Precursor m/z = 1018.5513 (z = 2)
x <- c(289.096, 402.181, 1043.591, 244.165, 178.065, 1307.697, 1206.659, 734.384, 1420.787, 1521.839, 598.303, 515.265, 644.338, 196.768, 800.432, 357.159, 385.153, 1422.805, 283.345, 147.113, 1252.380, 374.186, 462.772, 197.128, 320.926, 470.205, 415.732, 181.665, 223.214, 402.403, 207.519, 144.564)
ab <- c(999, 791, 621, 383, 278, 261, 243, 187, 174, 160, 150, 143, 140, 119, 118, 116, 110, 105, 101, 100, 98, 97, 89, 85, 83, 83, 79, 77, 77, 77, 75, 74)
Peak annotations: [(147.113, "y1"), (244.165, "y2"), (734.384, "y7"), (1043.591, "y10"), (1206.659, "y11"), (1307.697, "y12"), (1420.787, "y13"), (1521.839, "y14"), (289.096, "b2"), (402.181, "b3"), (515.265, "b4"), (385.153, "b3-NH3"), (598.303, "b5-H2O"), (374.186, "a3"), (197.128, "int(VP)"), (644.338, "int(PLVGNY)")]
Ranking:
#1 C[+57.0215]QLLTLTYPLVGNYGVPK [99%]
Chemical formula: C94H150N22O26S
Calculated mass: 2035.0812 Da
Precursor error: +3.3 ppm
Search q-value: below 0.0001
Protein: Multifunctional protein CAD (cad, A0A8C4HKD8)
Residues: 56-73
Taxon: Dicentrarchus labrax
Order taken from the database: C1-Q2, P9-V11, G12-V16

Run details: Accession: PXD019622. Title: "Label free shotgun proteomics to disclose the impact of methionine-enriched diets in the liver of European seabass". Taxon: Dicentrarchus labrax. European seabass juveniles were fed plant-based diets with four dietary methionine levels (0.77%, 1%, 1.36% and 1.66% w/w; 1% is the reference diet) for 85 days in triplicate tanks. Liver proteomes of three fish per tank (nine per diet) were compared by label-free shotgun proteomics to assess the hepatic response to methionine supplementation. Conditions of this sample: material: liver; time: 85 days of feeding. The enzyme used for digestion was trypsin. Run on Q Exactive.